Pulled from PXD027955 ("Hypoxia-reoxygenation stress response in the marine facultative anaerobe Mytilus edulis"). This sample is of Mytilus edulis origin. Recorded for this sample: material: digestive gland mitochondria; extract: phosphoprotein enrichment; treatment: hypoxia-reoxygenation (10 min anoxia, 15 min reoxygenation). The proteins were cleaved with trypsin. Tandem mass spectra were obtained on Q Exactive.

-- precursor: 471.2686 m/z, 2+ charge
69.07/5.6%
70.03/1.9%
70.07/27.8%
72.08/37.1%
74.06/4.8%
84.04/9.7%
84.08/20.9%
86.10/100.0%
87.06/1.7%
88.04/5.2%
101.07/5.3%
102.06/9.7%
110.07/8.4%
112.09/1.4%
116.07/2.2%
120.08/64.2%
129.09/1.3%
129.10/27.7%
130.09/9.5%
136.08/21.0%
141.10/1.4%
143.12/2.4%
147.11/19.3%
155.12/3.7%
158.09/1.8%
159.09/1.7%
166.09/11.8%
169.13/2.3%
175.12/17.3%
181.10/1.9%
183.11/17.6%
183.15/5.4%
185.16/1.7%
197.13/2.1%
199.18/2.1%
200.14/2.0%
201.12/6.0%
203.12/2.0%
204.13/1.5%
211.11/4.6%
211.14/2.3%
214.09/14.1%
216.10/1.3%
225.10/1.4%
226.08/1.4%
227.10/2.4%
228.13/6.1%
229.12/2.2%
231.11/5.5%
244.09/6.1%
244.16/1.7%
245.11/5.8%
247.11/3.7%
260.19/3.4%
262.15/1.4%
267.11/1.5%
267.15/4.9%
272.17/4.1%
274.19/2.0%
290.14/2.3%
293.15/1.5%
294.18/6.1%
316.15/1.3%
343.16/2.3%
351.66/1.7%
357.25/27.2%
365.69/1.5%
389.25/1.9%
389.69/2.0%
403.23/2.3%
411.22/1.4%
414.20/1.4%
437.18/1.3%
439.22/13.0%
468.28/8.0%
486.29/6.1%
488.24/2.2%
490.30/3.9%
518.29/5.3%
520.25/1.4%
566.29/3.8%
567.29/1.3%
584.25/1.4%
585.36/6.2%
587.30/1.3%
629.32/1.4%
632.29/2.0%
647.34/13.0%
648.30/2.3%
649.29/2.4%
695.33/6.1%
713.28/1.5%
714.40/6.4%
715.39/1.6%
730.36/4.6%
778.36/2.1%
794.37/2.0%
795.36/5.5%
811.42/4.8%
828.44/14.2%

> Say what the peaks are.
70.07 -> immonium P; 72.08 -> immonium V; 84.04 -> immonium E-18; 84.08 -> immonium K-17; 86.10 -> immonium L/I; 87.06 -> immonium N; 102.06 -> immonium E; 129.10 -> y(1)-18; 130.09 -> y(1)-17; 147.11 -> y(1); 183.15 -> PI-28 internal; 200.14 -> a(2); 201.12 -> EV-28 internal; 211.11 -> b(2)-17; 211.14 -> PI internal; 216.10 -> NE-28 internal; 226.08 -> NE-18 internal; 227.10 -> EP internal; 228.13 -> b(2); 229.12 -> EV internal; 244.09 -> NE internal; 260.19 -> y(2); 343.16 -> NEV internal; 357.25 -> y(3); 468.28 -> y(4)-18; 486.29 -> y(4); 585.36 -> y(5); 714.40 -> y(6); 811.42 -> y(7)-17; 828.44 -> y(7)

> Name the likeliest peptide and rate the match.
INEVEPIK [confident, 99%]

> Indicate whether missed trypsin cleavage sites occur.
No site was missed.